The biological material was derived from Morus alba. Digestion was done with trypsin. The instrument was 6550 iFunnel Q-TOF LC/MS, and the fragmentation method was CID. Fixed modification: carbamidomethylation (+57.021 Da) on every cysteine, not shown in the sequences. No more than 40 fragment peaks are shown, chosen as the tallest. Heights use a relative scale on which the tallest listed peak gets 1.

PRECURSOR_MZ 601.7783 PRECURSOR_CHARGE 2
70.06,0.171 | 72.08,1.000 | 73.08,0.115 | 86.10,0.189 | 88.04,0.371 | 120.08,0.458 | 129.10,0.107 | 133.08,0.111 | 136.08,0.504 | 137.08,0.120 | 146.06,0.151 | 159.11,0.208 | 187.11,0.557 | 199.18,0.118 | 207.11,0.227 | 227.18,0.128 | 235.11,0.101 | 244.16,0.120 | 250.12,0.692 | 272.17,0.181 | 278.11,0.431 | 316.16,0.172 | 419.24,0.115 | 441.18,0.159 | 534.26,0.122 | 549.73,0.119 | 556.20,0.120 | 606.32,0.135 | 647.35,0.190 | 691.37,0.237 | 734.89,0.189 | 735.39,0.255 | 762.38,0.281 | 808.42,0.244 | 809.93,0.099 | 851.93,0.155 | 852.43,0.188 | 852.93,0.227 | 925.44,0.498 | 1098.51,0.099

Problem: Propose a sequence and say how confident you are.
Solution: NYYDIDFPR
P(correct): 99%

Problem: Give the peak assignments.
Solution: 70.06 (imm. P), 86.10 (imm. L/I), 120.08 (imm. F), 136.08 (imm. Y), 250.12 (a2), 272.17 (y2), 278.11 (b2), 419.24 (y3), 441.18 (b3), 534.26 (y4), 556.20 (b4), 647.35 (y5), 762.38 (y6), 925.44 (y7)

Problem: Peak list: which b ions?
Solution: b2, b3 and b4.